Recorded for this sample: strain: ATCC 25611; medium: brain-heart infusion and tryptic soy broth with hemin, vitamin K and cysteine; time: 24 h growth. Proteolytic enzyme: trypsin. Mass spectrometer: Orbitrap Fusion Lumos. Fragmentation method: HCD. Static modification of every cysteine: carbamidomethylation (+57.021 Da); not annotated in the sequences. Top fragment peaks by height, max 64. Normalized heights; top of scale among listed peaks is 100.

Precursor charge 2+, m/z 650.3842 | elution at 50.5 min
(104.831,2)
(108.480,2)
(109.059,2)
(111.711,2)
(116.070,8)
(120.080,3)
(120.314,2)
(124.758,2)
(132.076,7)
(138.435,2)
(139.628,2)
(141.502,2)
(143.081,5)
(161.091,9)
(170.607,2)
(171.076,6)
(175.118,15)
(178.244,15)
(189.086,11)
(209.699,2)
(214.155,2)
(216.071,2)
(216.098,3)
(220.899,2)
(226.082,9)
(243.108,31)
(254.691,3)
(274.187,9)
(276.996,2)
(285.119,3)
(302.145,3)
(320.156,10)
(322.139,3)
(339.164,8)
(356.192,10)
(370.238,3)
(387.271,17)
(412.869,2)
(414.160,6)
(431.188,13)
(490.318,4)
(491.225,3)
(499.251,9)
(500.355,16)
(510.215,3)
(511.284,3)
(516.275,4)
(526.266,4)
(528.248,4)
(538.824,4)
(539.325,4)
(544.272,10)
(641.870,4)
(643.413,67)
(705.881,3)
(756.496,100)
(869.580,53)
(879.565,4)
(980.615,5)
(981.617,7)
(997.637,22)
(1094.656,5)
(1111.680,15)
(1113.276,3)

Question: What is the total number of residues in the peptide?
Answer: 11 residues.

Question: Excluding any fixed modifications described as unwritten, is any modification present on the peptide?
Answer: Yes, it carries methylation on E7.

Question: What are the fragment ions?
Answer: 175.12 = y1+, 274.19 = y2+, 387.27 = y3+, 500.36 = y4+, 643.41 = y5+, 756.50 = y6+, 869.58 = y7+, 997.64 = y8+, 1111.68 = y9+, 189.09 = b2+, 431.19 = b4+, 544.27 = b5+, 980.62 = y8-NH3+, 490.32 = y8-H2O++, 1094.66 = y9-NH3+, 171.08 = b2-H2O+, 285.12 = b3-H2O+, 414.16 = b4-NH3+, 526.27 = b5-H2O+, 161.09 = a2+, 516.28 = a5+, 641.87 = prec-NH3++, 216.10 = int TN, 243.11 = int NQ, 356.19 = int NQL

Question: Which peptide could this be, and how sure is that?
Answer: STNQLIE[Methyl]LLVR, probability 90%

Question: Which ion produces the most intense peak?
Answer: The ion y6+ gives the peak at m/z 756.496; it corresponds to the last 6 residues (IELLVR), charge 1+.

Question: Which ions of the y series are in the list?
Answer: y1, y2, y3, y4, y5, y6, y7, y8 and y9.

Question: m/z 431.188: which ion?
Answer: The peak at m/z 431.188 is the ion b4+, which here means the first 4 residues (STNQ), charge 1+.